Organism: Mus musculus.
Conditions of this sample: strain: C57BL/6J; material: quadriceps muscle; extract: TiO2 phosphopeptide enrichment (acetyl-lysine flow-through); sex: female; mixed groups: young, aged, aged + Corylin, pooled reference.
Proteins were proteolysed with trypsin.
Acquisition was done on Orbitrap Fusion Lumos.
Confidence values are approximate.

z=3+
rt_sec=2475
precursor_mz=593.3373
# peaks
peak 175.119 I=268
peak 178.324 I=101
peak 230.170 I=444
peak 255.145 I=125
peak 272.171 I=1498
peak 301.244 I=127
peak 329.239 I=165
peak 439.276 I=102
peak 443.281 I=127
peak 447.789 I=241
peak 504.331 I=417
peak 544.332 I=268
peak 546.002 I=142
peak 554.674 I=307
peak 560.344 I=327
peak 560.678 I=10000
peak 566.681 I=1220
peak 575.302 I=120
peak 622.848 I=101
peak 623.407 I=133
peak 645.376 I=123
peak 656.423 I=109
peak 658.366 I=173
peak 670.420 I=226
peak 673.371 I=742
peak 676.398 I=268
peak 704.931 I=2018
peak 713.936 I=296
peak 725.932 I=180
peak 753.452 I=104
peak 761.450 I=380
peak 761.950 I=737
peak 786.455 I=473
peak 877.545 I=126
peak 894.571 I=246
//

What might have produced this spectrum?
[TMT6plex]-VNTELPVK[TMT6plex]S[Phospho]PR (prob. 99%)

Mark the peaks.
ion	m/z
y1 +R	175.119
y2 +P	272.171
b1 +[TMT6plex]-V	329.239
b2 +N	443.281
b3 +T	544.332
b4 +E	673.371
b5 +L	786.455
b8^2+ +PVK[TMT6plex]	670.420
y2-NH3	255.145
y6-H3PO4	894.571
y6-H3PO4^2+	447.789
y7-H3PO4^2+	504.331
y10-H3PO4^2+	676.398
b9-H3PO4^2+	704.931
b10-H3PO4^2+	753.452
a1	301.244
a4	645.376
parent-H3PO4^3+	560.678
intact tag	230.170

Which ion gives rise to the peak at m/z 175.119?
m/z 175.119 is assigned as y1, that is, the last residue (R), charge 1+.

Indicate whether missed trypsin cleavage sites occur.
The peptide has 1, after K8.

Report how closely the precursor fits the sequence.
Since the calculated m/z is 593.3374, the error works out to -0.2 ppm.

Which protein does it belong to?
Myomesin-1 (Myom1, Q62234), residues 666 to 676.